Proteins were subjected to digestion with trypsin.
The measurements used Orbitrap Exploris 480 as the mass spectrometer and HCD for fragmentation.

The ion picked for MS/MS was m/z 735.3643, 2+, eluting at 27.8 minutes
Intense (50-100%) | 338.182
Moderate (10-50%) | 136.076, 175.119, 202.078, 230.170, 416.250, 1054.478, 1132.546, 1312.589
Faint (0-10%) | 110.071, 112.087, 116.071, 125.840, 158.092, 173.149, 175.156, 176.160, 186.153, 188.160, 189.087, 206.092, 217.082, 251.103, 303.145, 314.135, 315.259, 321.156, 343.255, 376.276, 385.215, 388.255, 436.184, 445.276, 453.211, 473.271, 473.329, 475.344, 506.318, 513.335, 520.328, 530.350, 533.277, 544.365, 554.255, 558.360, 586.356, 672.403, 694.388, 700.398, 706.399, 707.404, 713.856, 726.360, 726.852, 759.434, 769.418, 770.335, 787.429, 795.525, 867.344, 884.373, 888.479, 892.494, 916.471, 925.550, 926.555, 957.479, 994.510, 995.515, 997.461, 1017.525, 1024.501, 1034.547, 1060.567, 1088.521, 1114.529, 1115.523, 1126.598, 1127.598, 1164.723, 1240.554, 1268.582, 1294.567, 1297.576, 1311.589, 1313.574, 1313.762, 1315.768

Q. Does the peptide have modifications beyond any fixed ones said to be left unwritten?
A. Yes (a TMT 6/10/11-plex tag on the N-terminus).

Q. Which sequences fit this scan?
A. {"(tmt)-WGLNSETDYR": "confident"}

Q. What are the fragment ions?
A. 112.087 is R-NH3 immonium; 136.076 is Y immonium; 158.092 is y1-NH3; 175.119 is y1; 189.087 is internal SE-CO; 217.082 is internal SE; 230.170 is intact tag; 321.156 is y2-NH3; 338.182 is y2; 388.255 is a1; 416.250 is b1; 436.184 is y3-NH3; 445.276 is a2; 453.211 is y3; 473.271 is b2; 554.255 is y4; 558.360 is a3; 586.356 is b3; 672.403 is a4; 700.398 is b4; 726.360 is prec-H2O²⁺; 726.852 is prec-NH3²⁺; 759.434 is a5; 769.418 is b5-H2O; 770.335 is y6; 787.429 is b5; 867.344 is y7-NH3; 884.373 is y7; 888.479 is a6; 916.471 is b6; 997.461 is y8; 1017.525 is b7; 1054.478 is y9; 1114.529 is b8-H2O; 1115.523 is b8-NH3; 1132.546 is b8